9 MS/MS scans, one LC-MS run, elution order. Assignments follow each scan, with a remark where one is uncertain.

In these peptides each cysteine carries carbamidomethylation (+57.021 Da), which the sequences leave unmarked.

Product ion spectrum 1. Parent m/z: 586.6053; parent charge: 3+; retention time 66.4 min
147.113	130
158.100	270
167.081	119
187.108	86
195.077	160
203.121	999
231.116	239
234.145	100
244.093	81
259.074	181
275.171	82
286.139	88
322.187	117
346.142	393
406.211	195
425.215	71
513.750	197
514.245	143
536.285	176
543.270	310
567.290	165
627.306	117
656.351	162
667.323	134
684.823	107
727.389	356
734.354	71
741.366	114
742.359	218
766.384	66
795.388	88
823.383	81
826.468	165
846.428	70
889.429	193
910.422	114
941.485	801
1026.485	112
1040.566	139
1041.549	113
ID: EM(+15.99)LDAGVHFGH(+15.99)QTQR (35%)
Peaks accounted for:
b2-H2O: 259.074
y8^2: 513.750
y11^2: 627.306
y5-H2O: 667.323
y12^2: 684.823
y13^2: 741.366
y6: 742.359
y7: 889.429
y8: 1026.485

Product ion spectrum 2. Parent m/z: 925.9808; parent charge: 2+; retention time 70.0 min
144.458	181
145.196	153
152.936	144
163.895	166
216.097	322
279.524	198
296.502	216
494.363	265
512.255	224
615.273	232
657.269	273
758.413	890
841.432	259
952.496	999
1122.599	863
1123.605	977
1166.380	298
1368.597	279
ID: TNVN(+0.98)GGAIAVGHPLGASGTR at M+1 (85%)
Modified residues: deamidation on N4
Peaks accounted for:
b2: 216.097
b7: 615.273
y8: 758.413
y10: 952.496
y12: 1122.599
y12 13C: 1123.605

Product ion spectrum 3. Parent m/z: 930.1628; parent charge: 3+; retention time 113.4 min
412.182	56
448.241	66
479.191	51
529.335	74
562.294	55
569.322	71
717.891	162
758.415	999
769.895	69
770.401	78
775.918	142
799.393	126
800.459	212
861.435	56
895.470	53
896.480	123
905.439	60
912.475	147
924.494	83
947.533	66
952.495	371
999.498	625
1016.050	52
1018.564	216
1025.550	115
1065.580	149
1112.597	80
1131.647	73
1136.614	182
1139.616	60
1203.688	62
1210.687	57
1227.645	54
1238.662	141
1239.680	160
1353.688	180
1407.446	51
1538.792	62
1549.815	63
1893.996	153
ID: IGEIRDDILNVN(+0.98)GGAIALGHPVGATGTR at M+1 (90%)
Modified residues: deamidation on N12
Peaks accounted for:
y9^2: 448.241
y6: 562.294
y16^2: 717.891
y8: 758.415
b15^2: 769.895
b15^2 13C: 770.401
b7: 799.393
y9: 895.470
y9 13C: 896.480
b8: 912.475
y10: 952.495
b9: 1025.550
y11: 1065.580
y12: 1136.614
b10: 1139.616
b11: 1238.662
b12: 1353.688
b15: 1538.792
y17: 1549.815

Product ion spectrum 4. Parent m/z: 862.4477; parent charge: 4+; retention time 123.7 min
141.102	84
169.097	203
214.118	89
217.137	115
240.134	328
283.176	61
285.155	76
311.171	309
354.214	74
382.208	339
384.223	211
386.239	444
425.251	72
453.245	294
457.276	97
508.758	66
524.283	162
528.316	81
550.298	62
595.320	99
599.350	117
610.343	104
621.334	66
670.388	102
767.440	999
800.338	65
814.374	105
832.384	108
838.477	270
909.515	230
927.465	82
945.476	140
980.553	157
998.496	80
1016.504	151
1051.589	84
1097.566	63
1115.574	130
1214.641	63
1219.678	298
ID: MITGAEQTIAVVNAQEEEVAAAPAAAAAPAAAAPAAK at M+1 (90%)
Modified residues: none
Peaks accounted for:
int(AP-CO): 141.102
int(AP): 169.097
int(VN): 214.118
a2: 217.137
int(AAP): 240.134
int(VNA): 285.155
int(AAAP): 311.171
int(PAAAA): 382.208
y9^2: 384.223
y4: 386.239
int(PAAAAA): 453.245
y5: 457.276
y6: 528.316
y7: 599.350
y15^2: 610.343
y8: 670.388
y9: 767.440
b8-H2O: 814.374
b8: 832.384
y10: 838.477
y11: 909.515
b9-H2O: 927.465
b9: 945.476
y12: 980.553
b10-H2O: 998.496
b10: 1016.504
y13: 1051.589
b11-H2O: 1097.566
b11: 1115.574
b12: 1214.641
y15: 1219.678

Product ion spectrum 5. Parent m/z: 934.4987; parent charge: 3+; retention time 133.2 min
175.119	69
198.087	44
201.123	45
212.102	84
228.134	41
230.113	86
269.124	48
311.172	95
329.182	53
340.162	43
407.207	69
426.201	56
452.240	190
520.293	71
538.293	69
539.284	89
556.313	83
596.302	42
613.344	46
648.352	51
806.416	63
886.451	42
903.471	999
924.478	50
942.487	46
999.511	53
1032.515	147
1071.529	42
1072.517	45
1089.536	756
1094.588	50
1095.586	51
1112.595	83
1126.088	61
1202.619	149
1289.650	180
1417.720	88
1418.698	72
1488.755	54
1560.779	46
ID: GATVNLGETVGIIAAQSIGEP(+15.99)GTQLTMR at M+1 (90%)
Modified residues: oxidation on P21
Peaks accounted for:
y1: 175.119
b3-H2O: 212.102
b3: 230.113
b4-H2O: 311.172
b4: 329.182
y3: 407.207
b5-NH3: 426.201
y4: 520.293
b6-H2O: 538.293
b6-NH3: 539.284
b6: 556.313
b7-NH3: 596.302
y5: 648.352
y7: 806.416
b10-H2O: 924.478
b10: 942.487
b11: 999.511
b12: 1112.595

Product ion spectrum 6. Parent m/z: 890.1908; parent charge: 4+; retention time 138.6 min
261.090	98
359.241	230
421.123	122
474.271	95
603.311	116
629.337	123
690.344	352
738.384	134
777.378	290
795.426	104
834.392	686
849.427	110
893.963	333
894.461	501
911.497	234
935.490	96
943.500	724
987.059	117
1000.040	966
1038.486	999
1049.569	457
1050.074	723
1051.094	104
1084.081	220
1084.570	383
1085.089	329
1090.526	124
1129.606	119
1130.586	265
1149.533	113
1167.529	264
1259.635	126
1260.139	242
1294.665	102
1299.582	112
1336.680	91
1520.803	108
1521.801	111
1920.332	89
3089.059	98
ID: ILGAHM(+15.99)VGPSVSELIHEVIVCMEFGGSSEDLAR at M+2 (98%)
Modified residues: oxidation on M6
Peaks accounted for:
int(ME): 261.090
y3: 359.241
int(CME): 421.123
y4: 474.271
y5: 603.311
b18^3: 629.337
y6: 690.344
y7: 777.378
b8: 795.426
y8: 834.392
b17^2: 893.963
b17^2 13C: 894.461
b18^2: 943.500
b19^2: 1000.040
y10: 1038.486
b20^2: 1049.569
b20^2 13C: 1050.074
b21^2: 1129.606
y11-H2O: 1149.533
y11: 1167.529
b23^2: 1259.635
b23^2 13C: 1260.139
b13: 1294.665
b15: 1520.803
b15 13C: 1521.801

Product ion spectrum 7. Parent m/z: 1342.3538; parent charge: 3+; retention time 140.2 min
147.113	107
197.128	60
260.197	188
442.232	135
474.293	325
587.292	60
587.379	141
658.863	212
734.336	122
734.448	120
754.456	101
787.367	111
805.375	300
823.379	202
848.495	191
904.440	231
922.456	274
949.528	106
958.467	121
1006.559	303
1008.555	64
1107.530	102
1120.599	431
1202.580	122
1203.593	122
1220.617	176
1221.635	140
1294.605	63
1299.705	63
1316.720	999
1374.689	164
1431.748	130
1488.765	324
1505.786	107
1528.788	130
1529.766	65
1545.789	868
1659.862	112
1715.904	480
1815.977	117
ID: SGTLTYEAVGQLTALGIGQSTCVGIGGDPVNGTNFIDVLK at M+2 (90%)
Modified residues: only the fixed ones
Peaks accounted for:
y1: 147.113
int(PV): 197.128
y2: 260.197
b5-H2O: 442.232
y4: 474.293
y5: 587.379
y12^2: 658.863
b7-H2O: 734.336
y6: 734.448
b8-H2O: 805.375
b8: 823.379
y7: 848.495
b9-H2O: 904.440
b9: 922.456
y8: 949.528
y9: 1006.559
b11: 1107.530
y10: 1120.599
b12-NH3: 1203.593
b12: 1220.617
y12-NH3: 1299.705
y12: 1316.720
b14-H2O: 1374.689
y13: 1431.748
y14: 1488.765
b15: 1505.786
y15: 1545.789
y17: 1715.904

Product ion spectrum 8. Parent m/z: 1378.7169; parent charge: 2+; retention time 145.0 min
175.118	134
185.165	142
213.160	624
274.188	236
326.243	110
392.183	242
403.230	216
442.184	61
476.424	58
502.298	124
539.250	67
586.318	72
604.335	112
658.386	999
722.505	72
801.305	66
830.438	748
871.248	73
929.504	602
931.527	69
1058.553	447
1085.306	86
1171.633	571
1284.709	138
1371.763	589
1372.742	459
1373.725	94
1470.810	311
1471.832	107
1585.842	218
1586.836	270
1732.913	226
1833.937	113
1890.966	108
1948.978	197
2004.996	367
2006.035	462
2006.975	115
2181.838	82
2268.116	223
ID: IVIYDFGGGTFDVSILEVGDGVVEVR at M+1 (99%)
Modified residues: none
Peaks accounted for:
y1: 175.118
a2: 185.165
b2: 213.160
y2: 274.188
b3: 326.243
int(IYD): 392.183
y3: 403.230
y4: 502.298
int(IYDF): 539.250
b5-H2O: 586.318
b5: 604.335
y6: 658.386
y8: 830.438
y9: 929.504
y10: 1058.553
y11: 1171.633
y12: 1284.709
y13: 1371.763
y14: 1470.810
y15: 1585.842
y15 13C: 1586.836
y16: 1732.913
y17: 1833.937
y18: 1890.966
y20: 2004.996

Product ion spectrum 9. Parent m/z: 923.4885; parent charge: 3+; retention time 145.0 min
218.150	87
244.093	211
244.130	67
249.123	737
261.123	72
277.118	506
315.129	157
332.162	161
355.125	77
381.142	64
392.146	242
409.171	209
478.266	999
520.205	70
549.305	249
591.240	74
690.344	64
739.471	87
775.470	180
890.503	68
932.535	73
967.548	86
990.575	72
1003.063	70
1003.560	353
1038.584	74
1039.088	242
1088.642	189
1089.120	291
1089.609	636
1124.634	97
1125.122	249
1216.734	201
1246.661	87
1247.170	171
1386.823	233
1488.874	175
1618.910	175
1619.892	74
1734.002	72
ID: FEDQATAAAMLMTGIKVVDLLAPYAK at M+1 (99%)
Modified residues: none
Peaks accounted for:
y2: 218.150
int(DQ): 244.093
int(ATA): 244.130
a2: 249.123
int(PY): 261.123
b2: 277.118
int(DQA): 315.129
int(APY): 332.162
b3: 392.146
y4: 478.266
b4: 520.205
y5: 549.305
b5: 591.240
y7: 775.470
y8: 890.503
y18^2: 967.548
y19^2: 1003.063
y19^2 13C: 1003.560
y20^2: 1038.584
y20^2 13C: 1039.088
y10: 1088.642
y21^2: 1089.120
y22^2: 1124.634
y11: 1216.734
y13: 1386.823
y15: 1618.910

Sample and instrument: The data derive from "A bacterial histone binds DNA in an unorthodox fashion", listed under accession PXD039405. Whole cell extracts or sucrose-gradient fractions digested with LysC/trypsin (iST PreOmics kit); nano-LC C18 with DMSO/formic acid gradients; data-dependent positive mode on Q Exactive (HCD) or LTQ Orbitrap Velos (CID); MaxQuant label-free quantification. The sample: organism: Bdellovibrio bacteriovorus; material: cells; extract: whole cell extract; method: Q Exactive, HCD, 120 min gradient. Proteins were proteolysed with trypsin. Precursors were fragmented using HCD.